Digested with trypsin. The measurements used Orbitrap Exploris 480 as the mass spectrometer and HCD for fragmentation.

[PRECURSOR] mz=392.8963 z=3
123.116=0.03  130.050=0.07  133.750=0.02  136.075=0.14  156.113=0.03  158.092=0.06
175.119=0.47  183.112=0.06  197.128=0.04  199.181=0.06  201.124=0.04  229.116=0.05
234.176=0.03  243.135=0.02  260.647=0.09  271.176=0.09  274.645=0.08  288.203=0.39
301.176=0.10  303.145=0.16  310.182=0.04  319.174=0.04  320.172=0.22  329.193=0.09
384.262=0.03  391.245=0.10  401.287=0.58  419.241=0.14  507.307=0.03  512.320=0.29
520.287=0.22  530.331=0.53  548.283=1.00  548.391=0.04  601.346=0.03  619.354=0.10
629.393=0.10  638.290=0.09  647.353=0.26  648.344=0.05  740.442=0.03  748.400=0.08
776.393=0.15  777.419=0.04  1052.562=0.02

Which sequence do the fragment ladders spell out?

Since the precursor at m/z 392.8963 has charge 3+, its neutral mass is 1175.667 Da.

y ladder (C-terminus first), start = water + proton (19.018):
y1 175.119: +156.101 = R
y2 288.203: +113.084 = L/I
y3 401.287: +113.084 = L/I
y4 530.331: +129.044 = E
y5 629.393: +99.062 = V
From: last y ion; to: whole peptide (MH+); difference: 547.28 = an open gap

b ladder as read from the N-terminus, with a proton (1.007) as the base:
b2 320.172: +319.165 = a gap that could be R + Y
b3 419.241: +99.069 = V
b4 548.283: +129.042 = E
b5 647.353: +99.070 = V
b6 776.393: +129.040 = E
MH+ minus water minus the last b ion: 382.27 = an open gap

Result: [319.165 Da]VEVELLR, incomplete where a mass is shown. Mass does not tell L from I, so L stands for either.

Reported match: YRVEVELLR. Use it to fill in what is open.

YR accounts for the 319.165 gap (calc. 319.164).
Total: 1175.666 Da calculated, 1175.667 Da from the precursor.

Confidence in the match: secure
Labelled peaks:
175.119 → y_1
288.203 → y_2
401.287 → y_3
530.331 → y_4
629.393 → y_5
507.307 → y_8^2+
320.172 → b_2
419.241 → b_3
548.283 → b_4
274.645 → b_4^2+
647.353 → b_5
776.393 → b_6
158.092 → y_1-NH3
271.176 → y_2-NH3
384.262 → y_3-NH3
512.320 → y_4-H2O
303.145 → b_2-NH3
391.245 → a_3
520.287 → a_4
619.354 → a_5
748.400 → a_6
201.124 → int(VE-CO)
229.116 → int(VE)
243.135 → int(EL)
136.075 → imm. Y